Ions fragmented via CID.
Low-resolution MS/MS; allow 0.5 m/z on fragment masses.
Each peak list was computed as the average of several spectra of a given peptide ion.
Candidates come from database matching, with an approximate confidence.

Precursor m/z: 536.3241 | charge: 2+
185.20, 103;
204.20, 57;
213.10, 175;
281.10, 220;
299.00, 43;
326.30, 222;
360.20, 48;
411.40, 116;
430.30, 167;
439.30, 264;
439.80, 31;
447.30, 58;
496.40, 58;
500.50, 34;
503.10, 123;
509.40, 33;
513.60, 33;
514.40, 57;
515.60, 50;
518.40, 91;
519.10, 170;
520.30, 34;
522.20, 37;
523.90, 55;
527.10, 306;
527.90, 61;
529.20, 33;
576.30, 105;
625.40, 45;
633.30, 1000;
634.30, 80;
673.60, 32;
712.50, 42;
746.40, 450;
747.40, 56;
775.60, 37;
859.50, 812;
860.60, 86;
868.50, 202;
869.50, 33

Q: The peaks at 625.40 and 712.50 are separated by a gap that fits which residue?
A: Observed 87.10, residue mass 87.03, matched to serine (S).

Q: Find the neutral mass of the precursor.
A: Evaluating 2 × (m/z − 1.00728) gives 1070.634 Da.

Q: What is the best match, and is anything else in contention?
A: VIILGESGVGK
Assignment confidence: 99%

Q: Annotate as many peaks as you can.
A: a2 185.20; y2 204.20; b2 213.10; b3 326.30; y4 360.20; a4 411.40; y9^2 or y5-NH3 430.30; b4 439.30; y5 447.30; b5 496.40; precursor-H2O^2 527.10; y6 576.30; b6 625.40; y7 633.30; y7 isotope 634.30; b7 712.50; y8 746.40; y8 isotope 747.40; y9 859.50; y9 isotope 860.60; b9 868.50; b9 isotope 869.50

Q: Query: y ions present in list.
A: y2, y4, y5, y6, y7, y8 and y9.

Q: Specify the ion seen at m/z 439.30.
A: m/z 439.30 corresponds to b4, i.e. the first 4 residues (VIIL), charge 1+.

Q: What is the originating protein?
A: Ypt/Rab-type GTPase ypt7 (ypt7, O94655), residues 11 to 21.